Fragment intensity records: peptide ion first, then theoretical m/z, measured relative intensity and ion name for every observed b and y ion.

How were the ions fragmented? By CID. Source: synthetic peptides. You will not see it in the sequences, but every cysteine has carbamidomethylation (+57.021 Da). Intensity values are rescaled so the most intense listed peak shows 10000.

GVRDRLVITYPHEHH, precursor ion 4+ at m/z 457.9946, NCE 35
141.398  3 y3^3+ / 147.071  5 y2^2+ / 156.077  1117 y1 / 157.097  117 b2 / 157.103  117 b3^2+ / 187.084  14 y4^3+ / 195.447  8 b5^3+ / 219.435  23 y5^3+ / 233.142  31 b6^3+ / 266.164  10 b7^3+
273.789  11 y6^3+ / 280.122  86 y4^2+ / 292.667  370 b5^2+ / 293.136  370 y2 / 313.198  59 b3 / 328.649  674 y5^2+ / 337.542  63 b9^3+ / 345.167  60 y8^3+ / 349.209  57 b6^2+ / 378.189  37 y9^3+
391.896  65 b10^3+ / 410.180  146 y6^2+ / 415.884  59 y10^3+ / 422.178  482 y3 / 424.247  94 b11^3+ / 428.225  263 b4 / 460.704  152 y7^2+ / 469.933  613 b12^3+ / 505.809  996 b9^2+ / 506.260  759 y12^3+
517.246  156 y8^2+ / 558.294  12 y13^3+ / 559.237  10000 y4 / 566.780  156 y9^2+ / 584.326  85 b5 / 587.341  2218 b10^2+ / 623.322  135 y10^2+ / 635.867  282 b11^2+ / 656.290  345 y5 / 697.410  81 b6
701.373  38 y11^2+ / 704.396  1158 b12^2+ / 768.918  2310 b13^2+ / 796.479  14 b7 / 819.353  20 y6 / 837.447  1 b14^2+ / 909.563  5 b8 / 920.401  10 y7 / 1132.553  2 y9 / 1173.674  4 b10

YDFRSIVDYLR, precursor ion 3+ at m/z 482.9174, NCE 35
175.119  136 y1 / 226.137  105 y3^2+ / 279.098  1882 b2 / 283.650  396 y4^2+ / 288.203  900 y2 / 291.637  79 b4^2+ / 333.184  2549 y5^2+ / 335.153  94 b5^2+ / 389.727  63 y6^2+ / 391.695  2052 b6^2+
426.166  95 b3 / 433.243  223 y7^2+ / 441.229  2620 b7^2+ / 451.266  2411 y3 / 498.743  884 b8^2+ / 511.293  590 y8^2+ / 566.293  10000 y4 / 580.275  154 b9^2+ / 582.267  474 b4 / 584.827  8247 y9^2+
636.817  85 b10^2+ / 642.341  3333 y10^2+ / 665.362  6860 y5 / 669.299  341 b5 / 778.446  51 y6 / 782.383  3411 b6 / 865.478  62 y7 / 881.452  371 b7 / 996.479  95 b8 / 1159.542  12 b9

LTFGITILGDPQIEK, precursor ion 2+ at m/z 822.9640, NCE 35
276.155  212 y2 / 362.207  11 b3 / 389.239  233 y3 / 419.229  226 b4 / 450.245  16 y8^2+ / 517.298  47 y4 / 532.313  729 b5 / 613.853  29 y11^2+ / 614.351  2991 y5 / 633.361  538 b6
715.898  903 y13^2+ / 729.378  2983 y6 / 746.445  1420 b7 / 766.422  66 y14^2+ / 786.399  10000 y7 / 859.529  1643 b8 / 899.483  6196 y8 / 916.550  699 b9 / 1012.567  1514 y9 / 1031.577  1251 b10
1113.615  3423 y10 / 1128.630  19 b11 / 1226.699  206 y11 / 1256.688  237 b12 / 1283.721  356 y12 / 1369.773  580 b13 / 1430.789  70 y13 / 1498.815  298 b14 / 1531.837  2 y14

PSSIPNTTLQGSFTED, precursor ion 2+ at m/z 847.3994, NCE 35
263.087  309 y2 / 272.124  334 b3 / 364.135  675 y3 / 385.208  3130 b4 / 482.261  180 b5 / 511.203  894 y4 / 596.304  680 b6 / 598.235  204 y5 / 655.257  2617 y6 / 697.352  1633 b7
783.316  6294 y7 / 798.399  2063 b8 / 896.400  2319 y8 / 911.483  2715 b9 / 997.447  1838 y9 / 1039.542  4189 b10 / 1096.563  876 b11 / 1098.495  741 y10 / 1183.595  1471 b12 / 1212.538  383 y11
1309.591  10000 y12 / 1330.664  1123 b13 / 1422.675  80 y13 / 1431.711  306 b14

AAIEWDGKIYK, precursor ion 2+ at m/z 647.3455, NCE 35
256.166  917 b3 / 304.692  18 y5^2+ / 310.176  1438 y2 / 362.205  29 y6^2+ / 385.208  988 b4 / 423.260  977 y3 / 436.219  25 b8^2+ / 455.245  861 y7^2+ / 492.761  30 b9^2+ / 519.766  2078 y8^2+
551.355  285 y4 / 571.287  677 b5 / 574.293  84 b10^2+ / 576.308  10000 y9^2+ / 608.377  2803 y5 / 611.827  2323 y10^2+ / 686.314  598 b6 / 723.404  3674 y6 / 743.336  150 b7 / 871.431  679 b8
909.483  8228 y7 / 984.515  2074 b9 / 1038.526  4751 y8 / 1147.578  1473 b10 / 1151.609  753 y9 / 1222.647  16 y10

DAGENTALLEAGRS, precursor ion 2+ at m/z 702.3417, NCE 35
244.093  279 b3 / 262.151  511 y2 / 319.172  2208 y3 / 373.135  883 b4 / 373.214  883 y7^2+ / 390.210  5654 y4 / 459.256  101 y9^2+ / 487.178  609 b5 / 516.278  127 y10^2+ / 519.252  9946 y5
580.799  328 y11^2+ / 588.226  1381 b6 / 609.310  1400 y12^2+ / 632.336  7983 y6 / 644.828  4417 y13^2+ / 649.820  10000 b13^2+ / 659.263  2837 b7 / 745.420  6216 y7 / 772.347  3369 b8 / 816.457  3909 y8
885.431  5225 b9 / 917.505  2087 y9 / 1014.474  3625 b10 / 1031.548  2717 y10 / 1085.511  2130 b11 / 1142.532  565 b12 / 1160.591  243 y11 / 1217.612  341 y12 / 1298.634  23 b13

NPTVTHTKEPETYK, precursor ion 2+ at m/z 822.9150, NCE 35
310.176  233 y2 / 313.151  494 b3 / 376.190  1381 b7^2+ / 411.224  1543 y3 / 412.219  854 b4 / 504.759  610 b9^2+ / 513.267  746 b5 / 540.266  357 y4 / 566.785  546 y9^2+ / 617.309  1448 y10^2+
637.319  7241 y5 / 650.326  614 b6 / 666.843  1373 y11^2+ / 717.367  3916 y12^2+ / 751.373  1663 b7 / 766.362  3701 y6 / 879.468  2172 b8 / 894.457  1732 y7 / 995.504  4233 y8 / 1008.511  5298 b9
1132.563  4902 y9 / 1233.611  10000 y10 / 1234.606  5264 b11 / 1332.679  1776 y11 / 1335.654  664 b12